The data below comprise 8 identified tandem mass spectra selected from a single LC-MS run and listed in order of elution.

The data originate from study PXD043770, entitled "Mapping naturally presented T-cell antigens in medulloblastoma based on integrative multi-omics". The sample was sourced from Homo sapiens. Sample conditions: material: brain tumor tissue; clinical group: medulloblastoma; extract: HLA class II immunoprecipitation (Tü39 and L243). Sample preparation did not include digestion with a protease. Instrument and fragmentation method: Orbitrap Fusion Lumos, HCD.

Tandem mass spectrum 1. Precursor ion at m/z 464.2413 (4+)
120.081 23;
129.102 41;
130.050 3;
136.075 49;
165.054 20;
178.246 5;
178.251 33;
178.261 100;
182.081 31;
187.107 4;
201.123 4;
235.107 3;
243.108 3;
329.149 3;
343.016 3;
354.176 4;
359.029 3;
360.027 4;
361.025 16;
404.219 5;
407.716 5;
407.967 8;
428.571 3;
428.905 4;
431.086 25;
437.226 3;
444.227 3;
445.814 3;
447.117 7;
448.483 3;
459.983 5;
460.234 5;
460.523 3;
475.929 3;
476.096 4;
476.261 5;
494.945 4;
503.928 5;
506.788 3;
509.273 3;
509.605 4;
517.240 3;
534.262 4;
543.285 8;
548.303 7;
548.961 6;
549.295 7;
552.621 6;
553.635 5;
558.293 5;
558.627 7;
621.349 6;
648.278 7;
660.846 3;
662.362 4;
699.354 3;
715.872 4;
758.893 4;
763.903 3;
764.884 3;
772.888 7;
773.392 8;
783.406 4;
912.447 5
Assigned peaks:
* 182.081 = y1
* 329.149 = y2
* 660.846 = y10^2+
* 534.262 = b5
* 662.362 = b6
* 509.273 = b13^3+
* 558.293 = b14^3+
* 354.176 = b4-17
* 517.240 = b5-17
* 437.226 = b8-17^2+
* 459.983 = p-17^4+
* 243.108 = int NGA
* 120.081 = immonium F
* 136.075 = immonium Y
* 460.234 = p-17^4+ isotope
* 509.605 = b13^3+ isotope
* 558.627 = b14^3+ isotope
Match: KNGAYKVETKKYDFY (90%)
Intensity explained: 27%

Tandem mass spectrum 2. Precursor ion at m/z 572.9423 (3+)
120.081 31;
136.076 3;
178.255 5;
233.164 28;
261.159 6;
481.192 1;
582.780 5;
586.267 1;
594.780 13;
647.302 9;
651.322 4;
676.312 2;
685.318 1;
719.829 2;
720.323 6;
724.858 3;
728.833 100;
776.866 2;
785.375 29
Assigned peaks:
* 481.192 = y4
* 582.780 = y9^2+
* 647.302 = y10^2+
* 728.833 = y11^2+
* 785.375 = y12^2+
* 261.159 = b2
* 724.858 = b11^2+
* 719.829 = y11-18^2+
* 720.323 = y11-17^2+
* 776.866 = y12-17^2+
* 233.164 = a2
* 120.081 = immonium F
* 136.076 = immonium Y
Match: FLYEYARRHPDYS (99%)
Intensity explained: 90%

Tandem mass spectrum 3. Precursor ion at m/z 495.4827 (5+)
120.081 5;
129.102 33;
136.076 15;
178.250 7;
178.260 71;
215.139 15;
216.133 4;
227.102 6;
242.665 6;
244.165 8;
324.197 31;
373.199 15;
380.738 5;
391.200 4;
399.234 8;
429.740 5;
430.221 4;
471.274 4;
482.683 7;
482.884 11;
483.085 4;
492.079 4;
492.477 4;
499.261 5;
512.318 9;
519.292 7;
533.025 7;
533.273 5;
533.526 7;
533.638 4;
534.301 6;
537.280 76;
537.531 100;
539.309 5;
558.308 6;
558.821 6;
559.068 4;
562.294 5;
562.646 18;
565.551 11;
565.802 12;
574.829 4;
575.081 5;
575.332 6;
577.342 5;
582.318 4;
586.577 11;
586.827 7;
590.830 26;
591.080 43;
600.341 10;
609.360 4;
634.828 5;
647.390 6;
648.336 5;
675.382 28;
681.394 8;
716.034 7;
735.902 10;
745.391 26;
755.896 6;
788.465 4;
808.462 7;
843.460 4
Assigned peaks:
* 244.165 = y2
* 391.200 = y3
* 519.292 = y4
* 648.336 = y5
* 745.391 = y6
* 373.199 = y6^2+
* 429.740 = y7^2+
* 558.308 = y9^2+
* 735.902 = y12^2+
* 533.638 = y13^3+
* 843.460 = y14^2+
* 562.646 = y14^3+
* 600.341 = y15^3+
* 399.234 = b3
* 512.318 = b4
* 675.382 = b5
* 788.465 = b6
* 808.462 = b13^2+
* 539.309 = b13^3+
* 609.360 = b15^3+
* 129.102 = y1-18
* 681.394 = y6-64
* 215.139 = a2
* 647.390 = a5
* 482.683 = p-64^5+
* 492.079 = p-17^5+
* 562.294 = int ERLY
* 136.076 = immonium Y
* 482.884 = p-64^5+ isotope
* 483.085 = p-64^5+ 2nd isotope
Match: LERLYLSKNQLKELPEKM[+15.9949]PK (99%)
Intensity explained: 36%

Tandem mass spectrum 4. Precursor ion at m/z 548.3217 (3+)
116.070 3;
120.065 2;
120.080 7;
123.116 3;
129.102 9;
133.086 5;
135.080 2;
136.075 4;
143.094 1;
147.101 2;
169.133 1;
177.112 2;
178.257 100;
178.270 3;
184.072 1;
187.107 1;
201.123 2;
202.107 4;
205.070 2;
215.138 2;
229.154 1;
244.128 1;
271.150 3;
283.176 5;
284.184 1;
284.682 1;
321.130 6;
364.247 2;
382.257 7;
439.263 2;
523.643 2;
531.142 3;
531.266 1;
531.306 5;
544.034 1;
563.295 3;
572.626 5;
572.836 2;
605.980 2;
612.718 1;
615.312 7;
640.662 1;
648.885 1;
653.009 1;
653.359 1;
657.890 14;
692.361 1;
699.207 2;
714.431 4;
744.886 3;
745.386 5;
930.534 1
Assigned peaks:
* 930.534 = y8
* 572.836 = y10^2+
* 657.890 = y12^2+
* 714.431 = y13^2+
* 648.885 = y12-18^2+
Match: GGTIGLTIAKRIQISD (90%)
Intensity explained: 9%

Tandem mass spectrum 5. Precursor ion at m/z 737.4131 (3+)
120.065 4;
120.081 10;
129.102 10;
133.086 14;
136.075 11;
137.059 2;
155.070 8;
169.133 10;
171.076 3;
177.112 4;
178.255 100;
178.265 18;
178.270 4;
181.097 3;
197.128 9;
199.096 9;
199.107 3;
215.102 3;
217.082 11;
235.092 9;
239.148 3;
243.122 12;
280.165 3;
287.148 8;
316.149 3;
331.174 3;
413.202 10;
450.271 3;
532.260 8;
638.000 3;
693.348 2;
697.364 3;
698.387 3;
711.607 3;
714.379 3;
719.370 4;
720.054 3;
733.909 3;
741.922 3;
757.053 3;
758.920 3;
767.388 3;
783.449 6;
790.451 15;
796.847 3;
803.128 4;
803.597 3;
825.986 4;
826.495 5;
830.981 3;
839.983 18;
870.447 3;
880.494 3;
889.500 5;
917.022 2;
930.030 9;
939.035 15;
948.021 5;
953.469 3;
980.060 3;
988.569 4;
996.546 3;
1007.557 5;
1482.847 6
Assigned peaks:
* 120.065 = y1
* 235.092 = y2
* 532.260 = y5
* 1007.557 = y19^2+
* 197.128 = b2
* 450.271 = b5
* 783.449 = b15^2+
* 839.983 = b16^2+
* 939.035 = b18^2+
* 988.569 = b19^2+
* 217.082 = y2-18
* 316.149 = y3-18
* 830.981 = b16-18^2+
* 930.030 = b18-18^2+
* 980.060 = b19-17^2+
* 169.133 = a2
* 413.202 = int PTVD
* 120.081 = immonium F
Match: VPPGVAKPLFRSTQSLPTVDT (90%)
Intensity explained: 30%

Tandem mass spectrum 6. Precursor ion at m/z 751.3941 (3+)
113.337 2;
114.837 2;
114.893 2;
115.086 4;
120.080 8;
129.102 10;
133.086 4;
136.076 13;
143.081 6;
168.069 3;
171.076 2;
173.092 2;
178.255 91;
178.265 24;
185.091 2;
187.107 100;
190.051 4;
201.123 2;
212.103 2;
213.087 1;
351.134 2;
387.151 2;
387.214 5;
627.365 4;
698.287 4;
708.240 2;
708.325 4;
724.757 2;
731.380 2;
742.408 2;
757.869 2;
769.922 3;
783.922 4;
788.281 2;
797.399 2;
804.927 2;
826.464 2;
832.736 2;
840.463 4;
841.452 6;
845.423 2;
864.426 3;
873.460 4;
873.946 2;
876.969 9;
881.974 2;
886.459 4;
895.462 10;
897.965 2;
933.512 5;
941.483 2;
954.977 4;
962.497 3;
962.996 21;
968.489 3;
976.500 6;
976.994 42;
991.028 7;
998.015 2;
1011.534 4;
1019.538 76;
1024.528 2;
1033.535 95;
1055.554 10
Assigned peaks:
* 187.107 = y2
* 841.452 = y14^2+
* 876.969 = y15^2+
* 933.512 = y16^2+
* 991.028 = y17^2+
* 1055.554 = y18^2+
* 143.081 = b2
* 387.151 = b4
* 731.380 = b13^2+
* 895.462 = b16^2+
* 976.994 = b17^2+
* 1033.535 = b18^2+
* 886.459 = b16-18^2+
* 968.489 = b17-17^2+
* 1024.528 = b18-18^2+
* 115.086 = a2
* 201.123 = int LS
* 136.076 = immonium Y
Match: AAEDIAYQLSRSRNITYLPA (90%)
Intensity explained: 49%

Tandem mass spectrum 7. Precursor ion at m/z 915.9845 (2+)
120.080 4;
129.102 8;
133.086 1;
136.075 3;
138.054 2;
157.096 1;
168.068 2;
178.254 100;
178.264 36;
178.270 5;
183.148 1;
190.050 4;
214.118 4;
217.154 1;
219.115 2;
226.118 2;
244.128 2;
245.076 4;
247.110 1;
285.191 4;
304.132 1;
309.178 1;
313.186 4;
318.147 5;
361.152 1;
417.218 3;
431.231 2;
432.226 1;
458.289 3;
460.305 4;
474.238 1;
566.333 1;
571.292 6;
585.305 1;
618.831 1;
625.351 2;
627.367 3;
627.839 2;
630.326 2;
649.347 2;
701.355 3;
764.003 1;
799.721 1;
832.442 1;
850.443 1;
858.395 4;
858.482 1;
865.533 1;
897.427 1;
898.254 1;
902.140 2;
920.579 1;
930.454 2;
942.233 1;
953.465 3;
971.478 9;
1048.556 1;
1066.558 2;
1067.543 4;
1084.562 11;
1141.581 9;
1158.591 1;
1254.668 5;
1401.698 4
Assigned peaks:
* 217.154 = y2
* 245.076 = b2
* 858.395 = b9
* 971.478 = b10
* 1084.562 = b11
* 1141.581 = b12
* 571.292 = b12^2+
* 1254.668 = b13
* 627.839 = b13^2+
* 1401.698 = b14
* 701.355 = b14^2+
* 313.186 = y4-18
* 953.465 = b10-18
* 1066.558 = b11-18
* 1067.543 = b11-17
* 618.831 = b13-18^2+
* 214.118 = int VGG
* 226.118 = int VGS-18
* 244.128 = int VGS
* 304.132 = int M[+15.9949]VG
* 318.147 = int GLM[+15.9949]
* 361.152 = int M[+15.9949]VGG
* 417.218 = int GLM[+15.9949]V
* 431.231 = int IGLM[+15.9949]
Match: EDVGSNKGAIIGLM[+15.9949]VGGVV (90%)
Intensity explained: 30%

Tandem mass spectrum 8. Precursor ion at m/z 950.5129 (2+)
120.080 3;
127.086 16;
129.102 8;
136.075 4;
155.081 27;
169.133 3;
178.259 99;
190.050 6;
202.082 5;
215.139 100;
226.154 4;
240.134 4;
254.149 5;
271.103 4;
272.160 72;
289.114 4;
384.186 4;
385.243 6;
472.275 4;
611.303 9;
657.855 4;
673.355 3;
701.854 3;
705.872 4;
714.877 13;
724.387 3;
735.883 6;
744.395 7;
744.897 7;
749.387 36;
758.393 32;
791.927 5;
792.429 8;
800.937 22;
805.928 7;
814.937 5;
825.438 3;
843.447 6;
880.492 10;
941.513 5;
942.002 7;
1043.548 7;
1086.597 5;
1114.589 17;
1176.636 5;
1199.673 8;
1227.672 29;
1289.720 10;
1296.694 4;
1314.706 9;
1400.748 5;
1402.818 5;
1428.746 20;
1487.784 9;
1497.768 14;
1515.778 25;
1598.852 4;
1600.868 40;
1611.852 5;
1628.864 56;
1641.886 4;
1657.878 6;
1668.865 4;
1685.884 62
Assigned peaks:
* 215.139 = y2
* 272.160 = y3
* 385.243 = y4
* 472.275 = y5
* 673.355 = y7
* 1176.636 = y11
* 1289.720 = y12
* 611.303 = b5
* 724.387 = b6
* 880.492 = b7
* 1043.548 = b8
* 1114.589 = b9
* 1227.672 = b10
* 1314.706 = b11
* 657.855 = b11^2+
* 1428.746 = b12
* 714.877 = b12^2+
* 1515.778 = b13
* 758.393 = b13^2+
* 1628.864 = b14
* 814.937 = b14^2+
* 1685.884 = b15
* 843.447 = b15^2+
* 254.149 = y3-18
* 1296.694 = b11-18
* 705.872 = b12-18^2+
* 1497.768 = b13-18
* 749.387 = b13-18^2+
* 805.928 = b14-18^2+
* 1668.865 = b15-17
* 1086.597 = a9
* 1199.673 = a10
* 1400.748 = a12
* 1487.784 = a13
* 1600.868 = a14
* 941.513 = p-18^2+
* 942.002 = p-17^2+
* 127.086 = int GP-28
* 155.081 = int GP
* 202.082 = int SN
* 271.103 = int SNS-18
* 289.114 = int SNS
* 136.075 = immonium Y
Match: [-17.0265]-QEEKILRYALSNSIGPV (99%)
Intensity explained: 77%